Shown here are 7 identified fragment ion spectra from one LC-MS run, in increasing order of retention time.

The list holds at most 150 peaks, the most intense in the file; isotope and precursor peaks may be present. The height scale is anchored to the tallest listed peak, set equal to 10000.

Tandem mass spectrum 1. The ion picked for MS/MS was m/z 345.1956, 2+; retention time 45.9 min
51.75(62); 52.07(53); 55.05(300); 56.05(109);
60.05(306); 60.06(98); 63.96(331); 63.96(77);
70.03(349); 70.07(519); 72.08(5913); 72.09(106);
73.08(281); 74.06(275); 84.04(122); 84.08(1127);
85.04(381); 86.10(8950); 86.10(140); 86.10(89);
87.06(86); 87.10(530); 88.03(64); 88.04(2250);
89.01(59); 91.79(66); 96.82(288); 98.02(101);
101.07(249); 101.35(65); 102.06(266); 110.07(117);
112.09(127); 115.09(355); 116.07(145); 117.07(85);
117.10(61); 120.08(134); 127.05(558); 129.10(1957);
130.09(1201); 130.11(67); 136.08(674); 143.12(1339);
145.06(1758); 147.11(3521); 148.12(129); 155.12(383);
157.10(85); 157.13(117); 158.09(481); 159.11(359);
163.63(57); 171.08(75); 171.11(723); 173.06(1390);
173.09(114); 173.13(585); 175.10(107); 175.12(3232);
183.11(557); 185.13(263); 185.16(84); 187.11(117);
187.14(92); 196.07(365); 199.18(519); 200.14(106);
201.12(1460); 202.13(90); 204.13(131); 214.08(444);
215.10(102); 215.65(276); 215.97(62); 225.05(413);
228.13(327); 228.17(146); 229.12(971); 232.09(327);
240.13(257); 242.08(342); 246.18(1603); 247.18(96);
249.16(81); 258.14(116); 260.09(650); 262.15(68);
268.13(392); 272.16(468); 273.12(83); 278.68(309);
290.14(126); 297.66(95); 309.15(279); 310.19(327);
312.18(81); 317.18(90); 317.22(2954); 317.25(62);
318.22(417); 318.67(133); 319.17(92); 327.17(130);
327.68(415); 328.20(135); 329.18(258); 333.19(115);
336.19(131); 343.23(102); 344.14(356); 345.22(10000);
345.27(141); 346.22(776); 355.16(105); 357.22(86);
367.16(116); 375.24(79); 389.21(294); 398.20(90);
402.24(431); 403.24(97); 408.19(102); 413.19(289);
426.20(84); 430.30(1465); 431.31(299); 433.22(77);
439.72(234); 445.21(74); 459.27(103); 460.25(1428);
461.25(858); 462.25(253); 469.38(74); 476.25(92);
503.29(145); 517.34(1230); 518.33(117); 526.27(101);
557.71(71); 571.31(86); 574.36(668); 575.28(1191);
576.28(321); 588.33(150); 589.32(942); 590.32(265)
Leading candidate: DGSIAVK (confidence 99%)
Annotated peaks: 86.10 imm. L/I, 72.08 imm. V, 147.11 y1, 317.22 y3, 88.04 a1, 129.10 y1-H2O, 145.06 a2, 246.18 y2, 430.30 y4, 201.12 int. SI, 173.06 b2, 143.12 int. AV-CO, 517.34 y5, 130.09 y1-NH3, 84.08 imm. K-NH3, 171.11 int. AV, 574.36 y6, 260.09 b3, 173.13 int. SI-CO, 183.11 int. SI-H2O, 272.16 int. SIA, 318.22 y3 isotope, 242.08 b3-H2O, 232.09 a3, 278.68 y6-H2O 2+, 60.05 imm. S, 431.31 y4 isotope, 73.08 imm. V isotope, 215.65 y4 2+, 185.13 int. IA, 329.18 int. GSIA, 240.13 int. GSI-H2O, 228.17 y2-H2O, 336.19 parent-H2O 2+, 148.12 y1 isotope, 157.13 int. IA-CO, 518.33 y5 isotope, 258.14 int. GSI, 355.16 b4-H2O, 247.18 y2 isotope, 202.13 int. SI isotope, 426.20 b5-H2O, 130.11 y1-H2O isotope

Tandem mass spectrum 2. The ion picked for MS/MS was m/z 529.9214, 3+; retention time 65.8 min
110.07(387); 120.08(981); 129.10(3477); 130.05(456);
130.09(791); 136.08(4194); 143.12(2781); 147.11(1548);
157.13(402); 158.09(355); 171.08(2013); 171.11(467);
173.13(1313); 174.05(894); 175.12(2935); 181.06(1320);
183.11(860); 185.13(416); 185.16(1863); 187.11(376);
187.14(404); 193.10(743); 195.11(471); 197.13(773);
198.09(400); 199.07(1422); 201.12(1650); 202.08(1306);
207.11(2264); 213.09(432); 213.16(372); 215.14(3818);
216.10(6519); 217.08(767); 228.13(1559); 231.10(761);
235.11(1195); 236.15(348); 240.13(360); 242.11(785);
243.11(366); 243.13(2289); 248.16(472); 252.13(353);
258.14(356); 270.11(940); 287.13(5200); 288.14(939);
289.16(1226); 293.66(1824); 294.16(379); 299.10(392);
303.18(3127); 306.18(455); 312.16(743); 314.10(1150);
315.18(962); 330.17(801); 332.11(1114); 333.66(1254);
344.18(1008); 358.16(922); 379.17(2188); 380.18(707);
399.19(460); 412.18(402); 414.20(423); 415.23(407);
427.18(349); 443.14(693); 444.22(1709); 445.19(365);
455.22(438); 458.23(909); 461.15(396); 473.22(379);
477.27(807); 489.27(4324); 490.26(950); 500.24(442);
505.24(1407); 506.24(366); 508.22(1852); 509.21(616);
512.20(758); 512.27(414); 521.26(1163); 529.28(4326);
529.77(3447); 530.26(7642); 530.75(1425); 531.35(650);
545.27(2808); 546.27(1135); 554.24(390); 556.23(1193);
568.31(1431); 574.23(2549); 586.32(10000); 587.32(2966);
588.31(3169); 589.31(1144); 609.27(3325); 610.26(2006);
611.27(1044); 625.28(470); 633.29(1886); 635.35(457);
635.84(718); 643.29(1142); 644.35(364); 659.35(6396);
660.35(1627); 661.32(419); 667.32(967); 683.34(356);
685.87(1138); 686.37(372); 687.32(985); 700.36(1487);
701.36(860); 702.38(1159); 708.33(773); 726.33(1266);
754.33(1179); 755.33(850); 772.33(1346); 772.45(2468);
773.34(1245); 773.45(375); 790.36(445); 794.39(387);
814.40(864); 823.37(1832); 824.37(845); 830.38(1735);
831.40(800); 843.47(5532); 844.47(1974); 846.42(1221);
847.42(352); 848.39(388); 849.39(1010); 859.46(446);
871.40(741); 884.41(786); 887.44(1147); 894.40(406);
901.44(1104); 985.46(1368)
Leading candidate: IEDSEISNNPPGSTK (confidence 99%)
Annotated peaks: 586.32 y6, 489.27 y5, 215.14 a2, 129.10 y1-H2O, 587.32 y6 isotope, 574.23 b5, 243.13 b2, 293.66 y6 2+, 147.11 y1, 700.36 y7, 568.31 y6-H2O, 556.23 b5-H2O, 314.10 int. EDS-H2O, 332.11 int. EDS, 901.44 y9, 687.32 b6, 358.16 b3, 814.40 y8, 701.36 y7 isotope, 330.17 a3, 130.09 y1-NH3, 884.41 y9-NH3, 242.11 int. PGS, 248.16 y2, 399.19 y8-NH3 2+, 461.15 int. EDSE, 294.16 y6 2+ isotope, 445.19 b4, 683.34 y7-NH3, 252.13 int. PPG, 427.18 b4-H2O

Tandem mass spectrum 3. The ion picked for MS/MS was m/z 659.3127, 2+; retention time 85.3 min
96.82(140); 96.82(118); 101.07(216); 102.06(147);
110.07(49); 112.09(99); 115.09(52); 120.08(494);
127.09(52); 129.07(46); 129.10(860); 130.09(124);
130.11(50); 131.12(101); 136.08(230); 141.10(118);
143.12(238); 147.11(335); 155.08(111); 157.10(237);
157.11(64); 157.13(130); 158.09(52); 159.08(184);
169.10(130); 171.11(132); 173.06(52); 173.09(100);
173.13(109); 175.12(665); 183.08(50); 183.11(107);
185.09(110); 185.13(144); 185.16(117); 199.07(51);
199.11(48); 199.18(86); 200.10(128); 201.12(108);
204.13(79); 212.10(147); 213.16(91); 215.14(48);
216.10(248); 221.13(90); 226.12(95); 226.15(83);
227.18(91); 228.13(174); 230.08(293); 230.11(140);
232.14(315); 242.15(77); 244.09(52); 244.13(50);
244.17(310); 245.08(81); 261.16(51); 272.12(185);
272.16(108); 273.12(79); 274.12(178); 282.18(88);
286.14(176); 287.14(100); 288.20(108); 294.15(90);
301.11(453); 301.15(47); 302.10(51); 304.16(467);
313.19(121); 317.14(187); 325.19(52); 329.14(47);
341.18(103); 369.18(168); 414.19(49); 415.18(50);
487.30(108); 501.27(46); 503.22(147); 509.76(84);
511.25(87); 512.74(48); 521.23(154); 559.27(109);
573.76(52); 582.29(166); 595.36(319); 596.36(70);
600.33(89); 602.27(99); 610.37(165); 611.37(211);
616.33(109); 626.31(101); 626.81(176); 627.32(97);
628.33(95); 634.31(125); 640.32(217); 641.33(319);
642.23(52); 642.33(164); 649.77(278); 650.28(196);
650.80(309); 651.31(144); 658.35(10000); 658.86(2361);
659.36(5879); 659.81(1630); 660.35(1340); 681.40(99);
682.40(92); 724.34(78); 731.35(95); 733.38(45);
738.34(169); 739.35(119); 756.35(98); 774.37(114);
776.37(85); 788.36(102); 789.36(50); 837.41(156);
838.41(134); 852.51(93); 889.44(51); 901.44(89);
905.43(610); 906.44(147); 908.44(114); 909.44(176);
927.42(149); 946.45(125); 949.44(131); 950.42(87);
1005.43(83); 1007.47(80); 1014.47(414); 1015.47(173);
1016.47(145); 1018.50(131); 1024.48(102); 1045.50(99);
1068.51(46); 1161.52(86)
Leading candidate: RPDLGSLC[+57.0215]DER (confidence 90%)
Annotated peaks: 175.12 y1, 304.16 y2, 1014.47 b9, 650.80 parent-NH3 2+, 1015.47 b9 isotope, 369.18 b3, 102.06 imm. E, 1016.47 b9 2nd isotope, 651.31 parent-NH3 2+ isotope, 949.44 y8, 287.14 y2-NH3, 112.09 imm. R-NH3, 1161.52 y10, 157.11 y1-H2O, 158.09 y1-NH3

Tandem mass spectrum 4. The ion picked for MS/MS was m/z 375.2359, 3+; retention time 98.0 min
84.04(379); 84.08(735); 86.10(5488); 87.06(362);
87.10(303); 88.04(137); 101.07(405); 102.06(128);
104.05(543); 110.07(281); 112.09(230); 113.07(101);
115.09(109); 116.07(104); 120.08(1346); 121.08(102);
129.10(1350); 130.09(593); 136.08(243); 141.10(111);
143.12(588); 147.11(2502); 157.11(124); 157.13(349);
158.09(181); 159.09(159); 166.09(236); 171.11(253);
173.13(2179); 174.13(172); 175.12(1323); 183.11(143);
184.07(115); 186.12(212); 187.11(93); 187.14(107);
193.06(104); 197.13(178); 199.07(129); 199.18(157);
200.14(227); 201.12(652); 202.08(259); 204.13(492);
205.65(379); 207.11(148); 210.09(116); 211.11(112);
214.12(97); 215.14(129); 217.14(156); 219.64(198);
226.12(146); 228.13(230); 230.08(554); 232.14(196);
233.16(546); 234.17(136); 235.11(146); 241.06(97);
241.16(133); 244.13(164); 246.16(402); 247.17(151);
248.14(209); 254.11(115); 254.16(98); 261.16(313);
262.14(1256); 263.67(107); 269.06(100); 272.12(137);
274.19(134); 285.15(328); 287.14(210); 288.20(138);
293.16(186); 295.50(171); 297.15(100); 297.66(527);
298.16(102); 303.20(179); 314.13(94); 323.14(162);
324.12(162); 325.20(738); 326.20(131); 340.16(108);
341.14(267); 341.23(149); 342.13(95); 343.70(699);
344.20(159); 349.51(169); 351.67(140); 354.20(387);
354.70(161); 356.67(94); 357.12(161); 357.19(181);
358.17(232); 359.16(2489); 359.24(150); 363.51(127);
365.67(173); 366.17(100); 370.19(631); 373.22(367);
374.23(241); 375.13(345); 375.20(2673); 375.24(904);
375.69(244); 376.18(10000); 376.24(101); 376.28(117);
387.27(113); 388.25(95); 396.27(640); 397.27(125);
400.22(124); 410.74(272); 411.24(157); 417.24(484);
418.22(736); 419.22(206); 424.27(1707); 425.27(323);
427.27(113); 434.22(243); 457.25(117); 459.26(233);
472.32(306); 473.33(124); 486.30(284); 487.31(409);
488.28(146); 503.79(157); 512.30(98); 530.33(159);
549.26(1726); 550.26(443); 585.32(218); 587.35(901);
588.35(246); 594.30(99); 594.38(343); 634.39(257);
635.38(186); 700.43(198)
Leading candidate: RPAVLGINVGK (confidence 99%)
Annotated peaks: 86.10 imm. L/I, 147.11 y1, 424.27 b4, 129.10 y1-H2O, 375.24 parent 3+, 587.35 y6, 325.20 b3, 84.08 imm. K-NH3, 396.27 a4, 130.09 y1-NH3, 204.13 y2, 417.24 y4, 87.06 imm. N, 285.15 int. GIN, 425.27 b4 isotope, 87.10 imm. L/I isotope, 588.35 y6 isotope, 112.09 imm. R-NH3, 186.12 y2-H2O, 700.43 y7, 303.20 y3, 530.33 y5, 326.20 b3 isotope, 397.27 a4 isotope, 400.22 y4-NH3, 254.16 b2

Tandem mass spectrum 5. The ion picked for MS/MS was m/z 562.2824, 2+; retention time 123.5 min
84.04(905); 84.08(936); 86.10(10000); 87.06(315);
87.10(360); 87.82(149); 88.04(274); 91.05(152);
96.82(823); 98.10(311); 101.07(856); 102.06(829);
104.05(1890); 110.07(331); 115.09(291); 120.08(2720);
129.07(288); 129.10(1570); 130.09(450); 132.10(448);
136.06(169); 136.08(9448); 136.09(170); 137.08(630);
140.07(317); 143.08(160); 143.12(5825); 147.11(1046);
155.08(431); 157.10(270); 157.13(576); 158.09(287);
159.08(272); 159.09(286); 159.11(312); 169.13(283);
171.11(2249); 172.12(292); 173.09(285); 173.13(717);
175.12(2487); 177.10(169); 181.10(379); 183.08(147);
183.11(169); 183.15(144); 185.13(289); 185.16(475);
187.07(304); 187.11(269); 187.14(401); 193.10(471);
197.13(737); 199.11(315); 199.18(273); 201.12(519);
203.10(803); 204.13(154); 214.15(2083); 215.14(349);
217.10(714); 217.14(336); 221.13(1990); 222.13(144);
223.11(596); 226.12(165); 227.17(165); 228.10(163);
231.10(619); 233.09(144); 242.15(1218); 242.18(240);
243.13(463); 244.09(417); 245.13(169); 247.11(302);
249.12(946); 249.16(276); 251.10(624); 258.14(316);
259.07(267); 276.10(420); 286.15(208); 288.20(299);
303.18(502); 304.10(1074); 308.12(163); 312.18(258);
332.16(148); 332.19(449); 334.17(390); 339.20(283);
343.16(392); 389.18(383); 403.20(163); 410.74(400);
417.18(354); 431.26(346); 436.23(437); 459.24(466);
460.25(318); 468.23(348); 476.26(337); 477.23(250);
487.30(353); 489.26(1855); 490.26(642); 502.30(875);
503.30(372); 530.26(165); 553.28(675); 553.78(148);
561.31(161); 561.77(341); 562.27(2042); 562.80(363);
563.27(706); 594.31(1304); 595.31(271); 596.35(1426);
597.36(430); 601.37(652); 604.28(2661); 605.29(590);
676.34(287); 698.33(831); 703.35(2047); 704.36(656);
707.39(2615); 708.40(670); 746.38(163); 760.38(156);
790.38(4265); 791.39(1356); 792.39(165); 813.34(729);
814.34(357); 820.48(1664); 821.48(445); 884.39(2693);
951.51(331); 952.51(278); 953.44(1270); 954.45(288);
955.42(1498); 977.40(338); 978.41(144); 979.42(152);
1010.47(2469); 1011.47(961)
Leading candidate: LGYSVDWQR (confidence 99%)
Annotated peaks: 86.10 imm. L/I, 136.08 imm. Y, 143.12 a2, 790.38 y6, 604.28 y4, 175.12 y1, 1010.47 y8, 171.11 b2, 703.35 y5, 489.26 y3, 791.39 y6 isotope, 953.44 y7, 1011.47 y8 isotope, 84.04 imm. Q-NH3, 101.07 imm. Q, 553.28 parent-H2O 2+, 490.26 y3 isotope, 137.08 imm. Y isotope, 251.10 int. YS, 223.11 int. YS-CO, 605.29 y4 isotope, 303.18 y2, 334.17 b3, 87.10 imm. L/I isotope, 468.23 y7-H2O 2+, 159.11 int. SV-CO, 172.12 b2 isotope, 954.45 y7 isotope, 158.09 y1-NH3, 159.09 imm. W, 88.04 imm. D, 187.11 int. SV, 477.23 y7 2+, 286.15 y2-NH3, 792.39 y6 2nd isotope, 403.20 b4-H2O, 308.12 int. GYS, 553.78 parent-H2O 2+ isotope, 233.09 int. YS-H2O

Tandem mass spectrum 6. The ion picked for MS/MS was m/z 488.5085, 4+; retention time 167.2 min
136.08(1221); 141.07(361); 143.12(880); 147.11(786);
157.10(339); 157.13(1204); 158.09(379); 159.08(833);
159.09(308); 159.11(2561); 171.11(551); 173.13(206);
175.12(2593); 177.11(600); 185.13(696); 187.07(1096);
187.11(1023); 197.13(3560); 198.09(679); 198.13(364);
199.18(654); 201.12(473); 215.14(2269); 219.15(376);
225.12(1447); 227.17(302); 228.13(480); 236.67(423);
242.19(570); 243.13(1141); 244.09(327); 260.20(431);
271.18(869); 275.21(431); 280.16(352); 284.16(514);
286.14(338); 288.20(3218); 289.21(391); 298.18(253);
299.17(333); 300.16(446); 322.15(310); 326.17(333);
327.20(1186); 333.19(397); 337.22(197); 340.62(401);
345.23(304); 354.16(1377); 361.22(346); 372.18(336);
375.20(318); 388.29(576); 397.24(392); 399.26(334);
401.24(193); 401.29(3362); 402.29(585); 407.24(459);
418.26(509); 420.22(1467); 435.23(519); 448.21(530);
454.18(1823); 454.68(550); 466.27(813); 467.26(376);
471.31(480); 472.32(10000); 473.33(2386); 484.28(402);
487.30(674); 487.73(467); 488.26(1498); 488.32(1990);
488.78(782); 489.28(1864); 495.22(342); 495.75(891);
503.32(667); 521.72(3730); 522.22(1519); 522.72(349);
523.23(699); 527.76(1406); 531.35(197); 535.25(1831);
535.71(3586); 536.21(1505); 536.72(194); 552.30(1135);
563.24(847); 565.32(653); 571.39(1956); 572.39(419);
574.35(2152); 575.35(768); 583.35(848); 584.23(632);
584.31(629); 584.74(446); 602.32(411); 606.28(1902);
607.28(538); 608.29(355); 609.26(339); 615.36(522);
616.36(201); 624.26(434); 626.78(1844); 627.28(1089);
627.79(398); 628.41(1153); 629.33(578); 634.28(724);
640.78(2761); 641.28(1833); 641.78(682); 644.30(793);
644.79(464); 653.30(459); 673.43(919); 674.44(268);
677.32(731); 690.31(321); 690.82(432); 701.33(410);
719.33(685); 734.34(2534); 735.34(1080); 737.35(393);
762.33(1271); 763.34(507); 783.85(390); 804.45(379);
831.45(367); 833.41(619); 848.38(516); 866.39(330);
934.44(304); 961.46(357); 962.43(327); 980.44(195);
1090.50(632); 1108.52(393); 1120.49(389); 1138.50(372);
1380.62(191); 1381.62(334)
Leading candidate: EIELEDHIENTGVALIR (confidence 99%)
Annotated peaks: 472.32 y4, 401.29 y3, 288.20 y2, 175.12 y1, 473.33 y4 isotope, 215.14 a2, 571.39 y5, 225.12 b2-H2O, 354.16 b3-H2O, 628.41 y6, 243.13 b2, 271.18 y2-NH3, 1090.50 b9-H2O, 402.29 y3 isotope, 848.38 b7-H2O, 228.13 int. GVA, 653.30 b11-H2O 2+, 690.82 b12 2+, 236.67 y4 2+, 572.39 y5 isotope, 1108.52 b9, 289.21 y2 isotope, 158.09 y1-NH3, 961.46 b8-H2O, 495.22 int. LEDH, 372.18 b3, 866.39 b7, 1380.62 b12

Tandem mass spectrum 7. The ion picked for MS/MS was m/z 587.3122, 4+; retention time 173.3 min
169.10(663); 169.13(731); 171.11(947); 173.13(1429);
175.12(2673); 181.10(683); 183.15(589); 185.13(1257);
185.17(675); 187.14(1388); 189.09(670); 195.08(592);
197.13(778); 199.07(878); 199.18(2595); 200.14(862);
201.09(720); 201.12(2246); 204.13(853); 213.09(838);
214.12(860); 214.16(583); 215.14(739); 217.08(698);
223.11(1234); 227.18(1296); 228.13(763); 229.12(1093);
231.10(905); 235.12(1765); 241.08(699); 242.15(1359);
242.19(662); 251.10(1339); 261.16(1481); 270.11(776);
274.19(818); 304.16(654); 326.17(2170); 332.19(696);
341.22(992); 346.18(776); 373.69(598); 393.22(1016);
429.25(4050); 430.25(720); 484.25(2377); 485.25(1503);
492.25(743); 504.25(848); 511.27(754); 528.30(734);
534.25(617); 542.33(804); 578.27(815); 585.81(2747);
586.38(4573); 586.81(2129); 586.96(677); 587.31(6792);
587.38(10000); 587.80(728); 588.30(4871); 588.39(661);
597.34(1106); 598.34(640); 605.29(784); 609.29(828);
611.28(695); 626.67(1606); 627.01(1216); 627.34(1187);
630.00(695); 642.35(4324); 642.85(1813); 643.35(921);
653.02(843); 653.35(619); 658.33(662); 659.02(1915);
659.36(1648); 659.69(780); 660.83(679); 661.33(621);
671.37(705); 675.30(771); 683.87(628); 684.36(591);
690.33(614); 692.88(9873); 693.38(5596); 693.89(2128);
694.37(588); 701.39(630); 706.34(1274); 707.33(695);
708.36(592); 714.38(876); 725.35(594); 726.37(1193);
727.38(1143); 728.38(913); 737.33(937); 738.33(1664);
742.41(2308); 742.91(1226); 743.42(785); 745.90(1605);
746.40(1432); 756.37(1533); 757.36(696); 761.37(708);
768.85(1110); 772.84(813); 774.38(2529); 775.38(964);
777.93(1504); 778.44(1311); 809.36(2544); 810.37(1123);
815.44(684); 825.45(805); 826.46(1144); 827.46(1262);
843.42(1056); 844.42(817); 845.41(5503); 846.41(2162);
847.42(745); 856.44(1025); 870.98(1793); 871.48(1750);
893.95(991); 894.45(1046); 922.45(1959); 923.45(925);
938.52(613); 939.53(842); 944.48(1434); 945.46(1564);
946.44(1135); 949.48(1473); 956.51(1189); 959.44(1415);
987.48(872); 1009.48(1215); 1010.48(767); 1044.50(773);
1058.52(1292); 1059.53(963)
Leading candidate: EEIPHSVAVTIDRVEELPAGGK (confidence 99%)
Annotated peaks: 692.88 y13 2+, 587.31 parent 4+, 693.38 y13 2+ isotope, 845.41 b8-H2O, 642.35 y12 2+, 429.25 y5, 774.38 b7-H2O, 742.41 y14 2+, 846.41 b8-H2O isotope, 693.89 y13 2+ 2nd isotope, 659.02 y19 3+, 642.85 y12 2+ isotope, 870.98 y17 2+, 871.48 y17 2+ isotope, 659.36 y19 3+ isotope, 626.67 y18 3+, 777.93 y15 2+, 261.16 y3, 944.48 b9-H2O, 827.46 y16 2+, 742.91 y14 2+ isotope, 627.01 y18 3+ isotope, 627.34 y18 3+ 2nd isotope, 894.45 b16-H2O 2+ isotope, 893.95 b16-H2O 2+, 775.38 b7-H2O isotope, 643.35 y12 2+ 2nd isotope, 231.10 a2, 204.13 y2, 542.33 y6, 743.42 y14 2+ 2nd isotope, 659.69 y19 3+ 2nd isotope, 847.42 b8-H2O 2nd isotope, 528.30 y10 2+, 430.25 y5 isotope, 671.37 y7, 241.08 b2-H2O, 332.19 y4, 683.87 y13-H2O 2+, 684.36 y13-H2O 2+ isotope

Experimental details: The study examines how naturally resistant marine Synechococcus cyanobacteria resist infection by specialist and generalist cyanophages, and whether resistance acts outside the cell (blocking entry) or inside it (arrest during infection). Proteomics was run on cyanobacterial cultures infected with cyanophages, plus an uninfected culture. The sample: organism: Synechococcus; treatment: cyanophage infection. Peptides were produced with trypsin as the protease. Note that the data were acquired on Q Exactive with HCD fragmentation.